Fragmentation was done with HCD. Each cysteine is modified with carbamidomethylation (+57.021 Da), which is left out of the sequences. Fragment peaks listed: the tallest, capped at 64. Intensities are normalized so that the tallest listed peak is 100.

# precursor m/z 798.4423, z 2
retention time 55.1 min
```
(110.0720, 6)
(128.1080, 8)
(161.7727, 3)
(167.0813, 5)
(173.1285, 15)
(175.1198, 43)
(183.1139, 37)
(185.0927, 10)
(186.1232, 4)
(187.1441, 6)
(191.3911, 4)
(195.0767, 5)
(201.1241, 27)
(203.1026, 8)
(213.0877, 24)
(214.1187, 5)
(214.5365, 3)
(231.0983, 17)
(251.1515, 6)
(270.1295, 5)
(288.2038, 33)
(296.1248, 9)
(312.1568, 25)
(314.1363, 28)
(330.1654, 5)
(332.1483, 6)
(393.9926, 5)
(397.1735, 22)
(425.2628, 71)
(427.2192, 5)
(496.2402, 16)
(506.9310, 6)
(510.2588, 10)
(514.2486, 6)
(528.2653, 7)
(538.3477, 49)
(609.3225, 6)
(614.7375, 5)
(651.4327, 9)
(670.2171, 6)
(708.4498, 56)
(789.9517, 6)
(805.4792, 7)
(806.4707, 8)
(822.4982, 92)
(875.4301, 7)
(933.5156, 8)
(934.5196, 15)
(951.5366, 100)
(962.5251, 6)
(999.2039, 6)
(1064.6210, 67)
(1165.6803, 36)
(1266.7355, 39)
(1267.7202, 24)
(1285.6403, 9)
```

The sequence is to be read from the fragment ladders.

Precursor (2+) at m/z 798.4423: neutral mass 1594.870 Da.

The y-ion series, read from the C-terminus, with a start of 19.018 (water plus a proton):
y1 175.1198: +156.1020 = R
y2 288.2038: +113.0840 = L/I
y3 425.2628: +137.0590 = H
y4 538.3477: +113.0849 = L/I
y5 651.4327: +113.0850 = L/I
y6 708.4498: +57.0171 = G
y7 822.4982: +114.0484 = N
y8 951.5366: +129.0384 = E
y9 1064.6210: +113.0844 = L/I
y10 1165.6803: +101.0593 = T
y11 1266.7355: +101.0552 = T
From the last y ion to the intact peptide (MH+): 329.14 = residues not identified by this step

b series, N-terminal end first, starting from the mass of a proton (1.007):
b2 201.1241: +200.1168 = a gap consistent with L/I + S, or T + V
b3 330.1654: +129.0413 = E

That gives [200.1168 Da]ETTLENGLLHLR; these steps do not settle the rest. Mass does not tell L from I, so L stands for either.

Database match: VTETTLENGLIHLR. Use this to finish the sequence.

- VT: calculated 200.116, observed 200.1168
Calculated mass 1594.868 Da; observed 1594.870 Da.

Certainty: 0.99
Interpreted peaks: imm H at 110.0720, a2 at 173.1285, y1 at 175.1198, b2-H2O at 183.1139, TT-H2O internal at 185.0927, b2 at 201.1241, TT internal at 203.1026, TE-H2O internal at 213.0877, TE internal at 231.0983, IH internal at 251.1515, y2 at 288.2038, b3-H2O at 312.1568, TET-H2O internal at 314.1363, b3 at 330.1654, TET internal at 332.1483, y3 at 425.2628, b5-H2O at 514.2486, y4 at 538.3477, y5 at 651.4327, y6 at 708.4498, y7-NH3 at 805.4792, y7 at 822.4982, y8-NH3 at 934.5196, y8 at 951.5366, y9 at 1064.6210, y10 at 1165.6803, y11 at 1266.7355